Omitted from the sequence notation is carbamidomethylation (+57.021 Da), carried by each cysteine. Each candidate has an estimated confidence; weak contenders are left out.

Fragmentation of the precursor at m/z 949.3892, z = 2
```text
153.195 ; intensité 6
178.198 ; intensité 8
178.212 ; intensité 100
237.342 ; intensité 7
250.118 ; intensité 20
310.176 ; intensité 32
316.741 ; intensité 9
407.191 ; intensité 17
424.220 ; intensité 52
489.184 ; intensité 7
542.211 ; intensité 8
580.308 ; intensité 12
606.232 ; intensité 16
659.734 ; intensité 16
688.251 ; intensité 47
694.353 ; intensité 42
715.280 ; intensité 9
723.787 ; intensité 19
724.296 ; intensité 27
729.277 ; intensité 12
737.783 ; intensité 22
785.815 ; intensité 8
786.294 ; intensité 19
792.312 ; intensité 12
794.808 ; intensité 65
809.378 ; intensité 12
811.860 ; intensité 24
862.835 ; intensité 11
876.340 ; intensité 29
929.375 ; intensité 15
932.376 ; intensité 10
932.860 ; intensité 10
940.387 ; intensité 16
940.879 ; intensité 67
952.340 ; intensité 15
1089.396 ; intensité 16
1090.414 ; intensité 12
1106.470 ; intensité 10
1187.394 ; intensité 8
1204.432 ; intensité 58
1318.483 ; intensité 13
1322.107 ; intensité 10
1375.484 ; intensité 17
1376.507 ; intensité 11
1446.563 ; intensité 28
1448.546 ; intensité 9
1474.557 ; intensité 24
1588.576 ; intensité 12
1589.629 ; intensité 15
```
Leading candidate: CDSSRWCHDNGVNYK
Est. probability: 99%
Formula: C77H112N26O27S2 | Share of listed intensity explained: 67% | Cleavages seen: 11 of 14 | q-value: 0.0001 | Order taken from the database: C1-D2, S3-R5
Peak identities:
mz,ion
310.176,y2
424.220,y3
580.308,y5
694.353,y6
809.378,y7
1106.470,y9
811.860,y13^2+
606.232,b5
792.312,b6
952.340,b7
1089.396,b8
1204.432,b9
1318.483,b10
659.734,b10^2+
1375.484,b11
688.251,b11^2+
1474.557,b12
737.783,b12^2+
794.808,b13^2+
876.340,b14^2+
407.191,y3-NH3
1187.394,b9-NH3
729.277,b12-NH3^2+
786.294,b13-NH3^2+
1446.563,a12
940.387,precursor-H2O^2+
940.879,precursor-NH3^2+

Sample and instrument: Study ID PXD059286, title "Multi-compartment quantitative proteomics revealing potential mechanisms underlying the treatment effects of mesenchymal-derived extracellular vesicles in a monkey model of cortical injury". The sample was sourced from Macaca mulatta. The proteins underwent trypsin digestion. Which instrument and fragmentation? Orbitrap Fusion Lumos and HCD.